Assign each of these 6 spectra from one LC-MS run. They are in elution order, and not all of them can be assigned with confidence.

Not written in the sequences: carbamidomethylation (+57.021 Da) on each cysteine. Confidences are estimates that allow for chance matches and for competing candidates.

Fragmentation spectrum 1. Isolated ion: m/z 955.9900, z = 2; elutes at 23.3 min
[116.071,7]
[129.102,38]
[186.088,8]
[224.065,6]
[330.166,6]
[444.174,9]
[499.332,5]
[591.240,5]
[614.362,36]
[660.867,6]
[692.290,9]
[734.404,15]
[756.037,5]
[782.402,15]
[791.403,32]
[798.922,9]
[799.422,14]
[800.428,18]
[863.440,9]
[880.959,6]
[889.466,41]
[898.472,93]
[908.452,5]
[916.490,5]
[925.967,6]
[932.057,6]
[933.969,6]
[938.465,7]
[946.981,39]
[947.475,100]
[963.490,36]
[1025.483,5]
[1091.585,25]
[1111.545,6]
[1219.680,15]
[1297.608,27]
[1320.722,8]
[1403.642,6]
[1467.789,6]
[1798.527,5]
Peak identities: 330.166 -> y3, 614.362 -> y5, 800.428 -> y7, 963.490 -> y8, 1091.585 -> y9, 1219.680 -> y10, 1320.722 -> y11, 660.867 -> y11^2, 1467.789 -> y12, 734.404 -> y12^2, 798.922 -> y13^2, 863.440 -> y14^2, 186.088 -> b2, 444.174 -> b4, 591.240 -> b5, 692.290 -> b6, 1111.545 -> b9, 1297.608 -> b11, 791.403 -> b13^2, 889.466 -> b15^2, 880.959 -> b15-NH3^2, 946.981 -> prec-H2O^2, 947.475 -> prec-NH3^2, 799.422 -> y13^2 iso1
Rank 1: NAEEFTKKYGEKRPVD
Confidence: 90%

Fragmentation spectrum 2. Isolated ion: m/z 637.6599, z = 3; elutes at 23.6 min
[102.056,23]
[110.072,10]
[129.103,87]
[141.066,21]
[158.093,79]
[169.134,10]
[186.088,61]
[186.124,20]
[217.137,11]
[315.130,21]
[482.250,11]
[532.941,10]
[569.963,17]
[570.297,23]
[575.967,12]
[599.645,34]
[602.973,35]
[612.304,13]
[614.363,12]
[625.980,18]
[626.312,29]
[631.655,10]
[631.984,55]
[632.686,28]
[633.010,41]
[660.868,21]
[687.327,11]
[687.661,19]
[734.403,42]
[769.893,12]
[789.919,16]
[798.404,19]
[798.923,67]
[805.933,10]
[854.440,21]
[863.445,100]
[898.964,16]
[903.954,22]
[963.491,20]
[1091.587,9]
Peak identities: 614.363 -> y5, 963.491 -> y8, 482.250 -> y8^2, 1091.587 -> y9, 660.868 -> y11^2, 734.403 -> y12^2, 798.923 -> y13^2, 863.445 -> y14^2, 575.967 -> y14^3, 898.964 -> y15^2, 599.645 -> y15^3, 186.088 -> b2, 315.130 -> b3, 789.919 -> y13-H2O^2, 854.440 -> y14-H2O^2, 158.093 -> a2, 631.655 -> prec-H2O^3, 631.984 -> prec-NH3^3, 102.056 -> imm E
Rank 1: NAEEFTKKYGEKRPVD
Confidence: 99%

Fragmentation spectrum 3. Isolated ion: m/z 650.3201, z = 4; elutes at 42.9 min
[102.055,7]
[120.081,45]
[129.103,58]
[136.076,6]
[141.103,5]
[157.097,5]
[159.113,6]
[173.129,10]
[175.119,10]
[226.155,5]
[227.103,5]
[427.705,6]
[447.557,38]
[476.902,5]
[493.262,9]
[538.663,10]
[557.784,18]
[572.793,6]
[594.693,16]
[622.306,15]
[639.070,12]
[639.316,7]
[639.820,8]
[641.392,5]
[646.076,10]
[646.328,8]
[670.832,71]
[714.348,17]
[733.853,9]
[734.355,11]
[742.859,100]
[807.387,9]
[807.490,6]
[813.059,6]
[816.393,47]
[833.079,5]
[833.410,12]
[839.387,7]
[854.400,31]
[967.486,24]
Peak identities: 175.119 -> y1, 493.262 -> y9^2, 622.306 -> y11^2, 670.832 -> y12^2, 447.557 -> y12^3, 714.348 -> y13^2, 816.393 -> y15^2, 226.155 -> b2, 854.400 -> b9, 427.705 -> b9^2, 967.486 -> b10, 557.784 -> b11^2, 742.859 -> b15^2, 733.853 -> b15-H2O^2, 227.103 -> PE internal, 102.055 -> imm E, 120.081 -> imm F, 734.355 -> b15-H2O^2 iso1
Rank 1: KPPGGESSNLFGSPEEATPSSRPNR
Confidence: 90%

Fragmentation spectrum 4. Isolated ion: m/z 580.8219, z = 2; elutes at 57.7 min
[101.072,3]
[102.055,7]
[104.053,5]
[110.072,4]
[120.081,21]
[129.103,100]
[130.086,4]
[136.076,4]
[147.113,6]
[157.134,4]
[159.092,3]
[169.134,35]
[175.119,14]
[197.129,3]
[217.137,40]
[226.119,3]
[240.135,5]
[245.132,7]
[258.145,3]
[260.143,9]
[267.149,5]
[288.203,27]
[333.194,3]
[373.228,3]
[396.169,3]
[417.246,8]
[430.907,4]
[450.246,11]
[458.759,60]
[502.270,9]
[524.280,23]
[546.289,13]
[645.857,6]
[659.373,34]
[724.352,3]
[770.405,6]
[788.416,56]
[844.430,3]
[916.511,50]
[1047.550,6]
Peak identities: 175.119 -> y1, 288.203 -> y2, 417.246 -> y3, 546.289 -> y4, 659.373 -> y5, 788.416 -> y6, 916.511 -> y7, 458.759 -> y7^2, 1047.550 -> y8, 524.280 -> y8^2, 245.132 -> b2, 373.228 -> b3, 502.270 -> b4, 770.405 -> y6-H2O, 450.246 -> y7-NH3^2, 217.137 -> a2, 240.135 -> KE-H2O internal, 258.145 -> KE internal, 260.143 -> MK internal, 102.055 -> imm E, 104.053 -> imm M
Rank 1: LMKELEEIR
Confidence: 80%
Other candidates: LMKELEELR (15%)

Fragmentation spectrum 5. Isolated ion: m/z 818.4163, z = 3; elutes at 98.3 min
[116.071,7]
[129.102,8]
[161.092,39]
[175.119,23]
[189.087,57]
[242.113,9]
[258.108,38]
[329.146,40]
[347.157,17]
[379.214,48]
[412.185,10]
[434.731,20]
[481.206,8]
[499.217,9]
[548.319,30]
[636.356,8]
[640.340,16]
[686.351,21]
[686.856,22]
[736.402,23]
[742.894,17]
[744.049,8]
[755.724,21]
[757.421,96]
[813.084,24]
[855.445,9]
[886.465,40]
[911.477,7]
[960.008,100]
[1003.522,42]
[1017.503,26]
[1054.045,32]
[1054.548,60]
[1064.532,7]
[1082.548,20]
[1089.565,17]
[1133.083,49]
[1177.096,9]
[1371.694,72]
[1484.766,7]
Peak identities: 175.119 -> y1, 757.421 -> y6, 379.214 -> y6^2, 886.465 -> y7, 1017.503 -> y8, 1371.694 -> y12, 686.351 -> y12^2, 1484.766 -> y13, 742.894 -> y13^2, 911.477 -> y16^2, 960.008 -> y17^2, 1003.522 -> y18^2, 1054.045 -> y19^2, 1089.565 -> y20^2, 1133.083 -> y21^2, 755.724 -> y21^3, 189.087 -> b2, 347.157 -> b4, 1082.548 -> b11, 434.731 -> y7-H2O^2, 258.108 -> b3-H2O, 329.146 -> b4-H2O, 1064.532 -> b11-H2O, 161.092 -> a2, 1054.548 -> a11, 242.113 -> PGS internal, 548.319 -> PISHL internal, 686.856 -> y12^2 iso1
Rank 1: TSSATSPISHLPGSLMEPVEKER
Confidence: 99%

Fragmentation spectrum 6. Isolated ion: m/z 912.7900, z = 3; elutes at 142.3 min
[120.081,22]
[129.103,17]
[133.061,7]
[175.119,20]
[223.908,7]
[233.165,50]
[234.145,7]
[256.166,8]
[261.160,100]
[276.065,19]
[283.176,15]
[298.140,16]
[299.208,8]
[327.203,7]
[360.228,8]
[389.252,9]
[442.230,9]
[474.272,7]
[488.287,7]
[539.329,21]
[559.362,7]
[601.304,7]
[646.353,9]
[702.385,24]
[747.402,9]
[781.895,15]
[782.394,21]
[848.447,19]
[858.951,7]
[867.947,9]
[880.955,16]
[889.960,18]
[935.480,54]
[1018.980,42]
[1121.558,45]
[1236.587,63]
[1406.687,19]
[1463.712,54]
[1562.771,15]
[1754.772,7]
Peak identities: 175.119 -> y1, 389.252 -> y3, 646.353 -> y5, 747.402 -> y6, 848.447 -> y7, 935.480 -> y8, 1121.558 -> y9, 1236.587 -> y10, 1406.687 -> y12, 1463.712 -> y13, 1562.771 -> y14, 781.895 -> y14^2, 233.165 -> LF-CO internal, 261.160 -> LF internal, 299.208 -> IGK internal, 327.203 -> VGGL internal, 360.228 -> LFV internal, 120.081 -> imm F, 782.394 -> y14^2 iso1
Rank 1: [Acetyl]-NSGADEIGKLFVGGLDWSTTQETLR
Confidence: 90%

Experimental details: The sample analysed here came from Homo sapiens. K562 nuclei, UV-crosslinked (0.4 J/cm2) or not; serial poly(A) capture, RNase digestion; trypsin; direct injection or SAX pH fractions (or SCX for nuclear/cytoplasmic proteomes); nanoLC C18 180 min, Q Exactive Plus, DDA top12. Sample details: strain: K562; material: cytoplasmic fraction; extract: total protein; method: nanoLC-MS/MS Q Exactive Plus, data-dependent. Precursors were fragmented using HCD.